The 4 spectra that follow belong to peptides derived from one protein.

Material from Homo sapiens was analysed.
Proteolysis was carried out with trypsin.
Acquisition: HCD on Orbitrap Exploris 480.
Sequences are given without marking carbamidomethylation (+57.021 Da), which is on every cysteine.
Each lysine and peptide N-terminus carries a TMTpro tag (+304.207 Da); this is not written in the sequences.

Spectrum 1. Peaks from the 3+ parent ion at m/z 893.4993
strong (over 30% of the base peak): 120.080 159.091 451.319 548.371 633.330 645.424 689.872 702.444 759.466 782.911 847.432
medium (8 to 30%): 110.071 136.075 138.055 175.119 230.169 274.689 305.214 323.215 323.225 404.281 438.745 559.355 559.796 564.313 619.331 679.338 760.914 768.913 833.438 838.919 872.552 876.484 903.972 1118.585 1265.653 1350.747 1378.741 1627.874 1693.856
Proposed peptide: RVSNDNQFLWELIGGPPK, probability 99%
Interpreted peaks:
imm F	120.080
imm W	159.091
y2 2+	274.689
intact tag	305.214
y3 2+	323.215
b5 2+	438.745
y1	451.319
y2	548.371
b7 2+	559.796
b8 2+	633.330
y3	645.424
b9 2+	689.872
y4	702.444
y5	759.466
b10 2+	782.911
b11-NH3 2+	838.919
b11 2+	847.432
y6	872.552
b5	876.484
b12 2+	903.972
b7	1118.585
b8	1265.653
a9	1350.747
b9	1378.741
b11	1693.856

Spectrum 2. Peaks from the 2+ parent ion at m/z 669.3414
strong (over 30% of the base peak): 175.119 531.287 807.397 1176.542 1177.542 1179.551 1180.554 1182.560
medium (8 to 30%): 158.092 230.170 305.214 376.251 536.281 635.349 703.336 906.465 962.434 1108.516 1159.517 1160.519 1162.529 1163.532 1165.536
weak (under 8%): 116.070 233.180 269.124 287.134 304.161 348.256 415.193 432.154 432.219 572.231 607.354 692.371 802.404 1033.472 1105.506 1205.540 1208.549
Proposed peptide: ACVGDVQER, probability 99%
Interpreted peaks:
y1-NH3	158.092
y1	175.119
y2-NH3	287.134
y2	304.161
intact tag	305.214
a1	348.256
b1	376.251
y3-NH3	415.193
CVGD internal	432.154
y3	432.219
y4	531.287
b2	536.281
a3	607.354
b3	635.349
b4	692.371
y6	703.336
y7	802.404
b5	807.397
b6	906.465
y8	962.434

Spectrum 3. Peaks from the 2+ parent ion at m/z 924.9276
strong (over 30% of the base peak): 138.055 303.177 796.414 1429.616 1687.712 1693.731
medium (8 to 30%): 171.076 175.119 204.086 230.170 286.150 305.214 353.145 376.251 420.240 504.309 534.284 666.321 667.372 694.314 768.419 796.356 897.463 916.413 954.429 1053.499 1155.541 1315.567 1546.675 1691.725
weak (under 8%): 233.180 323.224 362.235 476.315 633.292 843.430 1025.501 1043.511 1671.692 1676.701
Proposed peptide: DNCPYVYNTDQR, probability 99%
Interpreted peaks:
y1	175.119
y2-NH3	286.150
y2	303.177
intact tag	305.214
b1	420.240
b2	534.284
y5	633.292
a3	666.321
b3	694.314
y6	796.356
parent-NH3 2+	916.413
b5	954.429
a6	1025.501
b6	1053.499
y9	1155.541
y10	1315.567
y11	1429.616
b10	1546.675

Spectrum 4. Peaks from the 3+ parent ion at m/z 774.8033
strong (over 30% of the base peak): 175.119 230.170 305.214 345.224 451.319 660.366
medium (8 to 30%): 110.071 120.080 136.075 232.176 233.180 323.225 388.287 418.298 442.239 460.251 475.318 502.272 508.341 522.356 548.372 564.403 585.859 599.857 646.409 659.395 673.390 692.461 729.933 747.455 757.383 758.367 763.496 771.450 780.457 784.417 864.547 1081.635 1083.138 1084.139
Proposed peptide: QKEGFFLTAQLK, probability 99%
Interpreted peaks:
imm F	120.080
intact tag	305.214
y1	451.319
y2	564.403
b5 2+	599.857
b6 2+	673.390
y3	692.461
b7 2+	729.933
y4	763.496
b8-H2O 2+	771.450
b8 2+	780.457
y5	864.547

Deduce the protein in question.
Thrombospondin-2 (THBS2, P35442).

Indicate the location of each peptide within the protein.
QKEGFFLTAQLK (80-91), RVSNDNQFLWELIGGPPK (296-313), ACVGDVQER (532-540), DNCPYVYNTDQR (813-824).

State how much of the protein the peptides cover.
51 of 1172 residues; coverage 4%.